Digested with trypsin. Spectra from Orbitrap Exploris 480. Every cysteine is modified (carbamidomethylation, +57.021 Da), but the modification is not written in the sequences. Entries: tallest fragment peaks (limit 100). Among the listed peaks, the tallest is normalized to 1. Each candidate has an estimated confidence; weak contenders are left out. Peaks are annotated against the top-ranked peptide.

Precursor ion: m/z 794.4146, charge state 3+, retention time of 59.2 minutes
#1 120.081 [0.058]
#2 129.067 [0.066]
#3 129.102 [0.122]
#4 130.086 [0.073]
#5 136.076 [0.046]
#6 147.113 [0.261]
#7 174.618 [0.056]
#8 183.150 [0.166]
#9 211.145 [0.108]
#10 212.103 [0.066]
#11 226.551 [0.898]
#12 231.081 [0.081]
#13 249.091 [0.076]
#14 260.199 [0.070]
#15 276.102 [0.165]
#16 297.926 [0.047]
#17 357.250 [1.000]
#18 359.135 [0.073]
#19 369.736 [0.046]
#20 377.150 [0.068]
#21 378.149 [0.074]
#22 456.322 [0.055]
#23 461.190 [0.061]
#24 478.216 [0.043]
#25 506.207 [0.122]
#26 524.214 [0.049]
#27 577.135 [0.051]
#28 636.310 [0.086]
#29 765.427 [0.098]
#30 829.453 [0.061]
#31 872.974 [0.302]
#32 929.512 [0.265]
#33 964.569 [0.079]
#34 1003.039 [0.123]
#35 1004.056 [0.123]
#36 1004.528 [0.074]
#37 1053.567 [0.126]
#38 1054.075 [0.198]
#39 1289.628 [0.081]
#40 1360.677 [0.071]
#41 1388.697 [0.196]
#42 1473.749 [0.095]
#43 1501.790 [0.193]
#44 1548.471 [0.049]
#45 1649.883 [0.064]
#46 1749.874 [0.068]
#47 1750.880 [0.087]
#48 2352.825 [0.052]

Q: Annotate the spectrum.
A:
147.113,y1
260.199,y2
357.250,y3
456.322,y4
765.427,y14^2+
829.453,y15^2+
872.974,y16^2+
929.512,y17^2+
1003.039,y18^2+
1053.567,y19^2+
129.067,b2
276.102,b3
377.150,b4
524.214,b5
129.102,y1-H2O
130.086,y1-NH3
212.103,b3-CH4SO
359.135,b4-H2O
506.207,b5-H2O
183.150,internal PL-CO
211.145,internal PL
231.081,internal M[+15.9949]T-H2O
249.091,internal M[+15.9949]T
120.081,F immonium
136.076,Y immonium
1054.075,y19^2+ M+1

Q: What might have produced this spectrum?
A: GAM[+15.9949]TFISQGARPNYQSSLVPLK, probability 0.99

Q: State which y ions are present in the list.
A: y1, y2, y3, y4, y14, y15, y16, y17, y18 and y19.

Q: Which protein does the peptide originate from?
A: Catalase (DAEQUDRAFT_697473, A0A165M4S2, Daedalea quercina), residues 377 to 398 (other genes whose proteins hold it: 1).

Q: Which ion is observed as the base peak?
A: At m/z 357.250 the ion is y3, which denotes the last 3 residues (PLK), charge 1+.

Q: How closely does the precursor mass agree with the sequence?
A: Error +0.4 ppm vs. calculated m/z 794.4142.